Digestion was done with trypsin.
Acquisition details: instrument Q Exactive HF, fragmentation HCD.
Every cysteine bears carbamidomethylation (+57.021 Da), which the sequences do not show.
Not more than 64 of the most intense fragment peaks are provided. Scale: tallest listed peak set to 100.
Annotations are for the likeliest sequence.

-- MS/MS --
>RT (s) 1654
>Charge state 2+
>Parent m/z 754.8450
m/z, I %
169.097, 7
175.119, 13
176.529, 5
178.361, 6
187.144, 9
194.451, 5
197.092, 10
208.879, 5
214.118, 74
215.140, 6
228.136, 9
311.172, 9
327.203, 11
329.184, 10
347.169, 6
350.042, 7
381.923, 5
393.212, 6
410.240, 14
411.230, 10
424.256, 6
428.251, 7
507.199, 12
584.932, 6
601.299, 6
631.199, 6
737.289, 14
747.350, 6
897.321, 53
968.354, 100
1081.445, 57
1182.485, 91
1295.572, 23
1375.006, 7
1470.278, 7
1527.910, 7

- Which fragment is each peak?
  m/z 175.119: y1
m/z 347.169: y3
m/z 507.199: y4
m/z 737.289: y6
m/z 897.321: y7
m/z 968.354: y8
m/z 1081.445: y9
m/z 1182.485: y10
m/z 1295.572: y11
m/z 214.118: b2
m/z 327.203: b3
m/z 428.251: b4
m/z 197.092: b2-NH3
m/z 410.240: b4-H2O
m/z 187.144: int. IT-CO
m/z 215.140: int. IT
m/z 228.136: int. NI
m/z 311.172: int. NIT-H2O
m/z 329.184: int. NIT

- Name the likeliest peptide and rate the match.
  VNITLACTECGDR
Certainty: confident, 99%

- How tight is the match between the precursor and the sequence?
  We calculate m/z 754.8452, so the error is -0.3 ppm.

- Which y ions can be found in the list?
  y1, y3, y4, y6, y7, y8, y9, y10 and y11.

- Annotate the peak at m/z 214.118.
  The peak at m/z 214.118 is the ion b2, which here means the first 2 residues (VN), charge 1+.